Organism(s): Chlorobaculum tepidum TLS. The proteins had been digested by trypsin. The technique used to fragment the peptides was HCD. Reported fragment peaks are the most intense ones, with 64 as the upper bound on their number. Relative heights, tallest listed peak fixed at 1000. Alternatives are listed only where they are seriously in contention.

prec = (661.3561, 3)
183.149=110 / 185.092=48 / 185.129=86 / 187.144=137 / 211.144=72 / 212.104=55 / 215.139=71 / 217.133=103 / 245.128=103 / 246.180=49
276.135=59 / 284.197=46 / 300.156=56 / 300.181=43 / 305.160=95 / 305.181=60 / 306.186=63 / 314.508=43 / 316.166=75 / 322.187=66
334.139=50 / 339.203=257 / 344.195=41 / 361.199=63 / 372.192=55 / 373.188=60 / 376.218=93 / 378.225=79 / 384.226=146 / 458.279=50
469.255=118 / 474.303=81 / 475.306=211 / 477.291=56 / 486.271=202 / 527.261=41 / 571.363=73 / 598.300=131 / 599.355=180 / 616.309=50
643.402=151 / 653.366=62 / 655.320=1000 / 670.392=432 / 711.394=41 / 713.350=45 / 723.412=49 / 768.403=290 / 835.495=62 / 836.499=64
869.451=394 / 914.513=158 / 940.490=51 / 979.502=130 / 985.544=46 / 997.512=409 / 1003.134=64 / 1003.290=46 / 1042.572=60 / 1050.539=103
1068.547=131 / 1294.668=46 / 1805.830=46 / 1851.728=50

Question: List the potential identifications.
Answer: PLQFIAPFAGATIGEFFR, firm, 99%

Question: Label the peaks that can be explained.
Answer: y5 (655.320); b6 (670.392); y9 (997.512); y7 (869.451); y6 (768.403); b3 (339.203); b4 (486.271); b5 (599.355); b8 (914.513); TI-CO internal (187.144); y10 (1068.547); y4 (598.300); y9-H2O (979.502); y3 (469.255); a2 (183.149); PF-CO internal (217.133); PF internal (245.128); y10-H2O (1050.539); y2-NH3 (305.160); IA internal (185.129); APF internal (316.166); a5 (571.363); b2 (211.144); TI internal (215.139); y2 (322.187); b6-NH3 (653.366); PFAG internal (373.188); b10 (1042.572); QF internal (276.135); IGE internal (300.156); y8 (940.490); GEF internal (334.139); a4 (458.279); y12-H2O (1294.668); b9 (985.544)

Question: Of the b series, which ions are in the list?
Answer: b2, b3, b4, b5, b6, b8, b9 and b10.

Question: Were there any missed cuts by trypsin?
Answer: There are none.

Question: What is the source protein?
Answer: ATP synthase subunit alpha (atpA, Q8KAW8), residues 235 to 252.